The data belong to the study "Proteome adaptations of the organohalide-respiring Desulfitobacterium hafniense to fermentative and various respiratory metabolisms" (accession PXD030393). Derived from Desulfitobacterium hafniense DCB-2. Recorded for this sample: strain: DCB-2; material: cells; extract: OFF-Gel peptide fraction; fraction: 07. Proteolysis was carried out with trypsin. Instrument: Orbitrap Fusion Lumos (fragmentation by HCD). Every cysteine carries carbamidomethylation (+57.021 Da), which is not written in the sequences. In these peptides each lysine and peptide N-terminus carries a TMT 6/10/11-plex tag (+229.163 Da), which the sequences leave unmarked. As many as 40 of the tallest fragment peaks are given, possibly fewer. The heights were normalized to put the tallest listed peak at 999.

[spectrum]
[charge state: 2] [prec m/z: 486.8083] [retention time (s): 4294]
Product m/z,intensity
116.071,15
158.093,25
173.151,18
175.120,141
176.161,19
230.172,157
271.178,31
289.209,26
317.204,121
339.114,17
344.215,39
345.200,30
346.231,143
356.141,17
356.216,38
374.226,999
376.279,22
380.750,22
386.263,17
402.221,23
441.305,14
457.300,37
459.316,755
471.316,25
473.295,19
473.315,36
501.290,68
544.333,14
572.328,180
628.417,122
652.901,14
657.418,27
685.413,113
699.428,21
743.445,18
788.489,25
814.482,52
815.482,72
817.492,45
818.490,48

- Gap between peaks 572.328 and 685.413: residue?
  A gap of 113.085 fits leucine or isoleucine (L/I), residue mass 113.084.

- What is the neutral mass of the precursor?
  Take the m/z, subtract 1.00728, multiply what remains by 2, and you get 971.602 Da.

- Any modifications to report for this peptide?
  Negative.

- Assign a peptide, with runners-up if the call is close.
  DGVALIR
Chance of being right: 99%

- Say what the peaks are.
  175.120 is y1; 628.417 is y6; 345.200 is b1; 402.221 is b2; 501.290 is b3; 572.328 is b4; 685.413 is b5; 158.093 is y1-NH3; 271.178 is y2-NH3; 317.204 is a1; 374.226 is a2; 473.295 is a3; 544.333 is a4; 657.418 is a5; 230.172 is whole tag

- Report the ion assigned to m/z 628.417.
  m/z 628.417 = y6; the last 6 residues (GVALIR), charge 1+.

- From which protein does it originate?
  Acriflavin resistance protein (Dhaf_3232, B8G1J8), residues 678 to 684.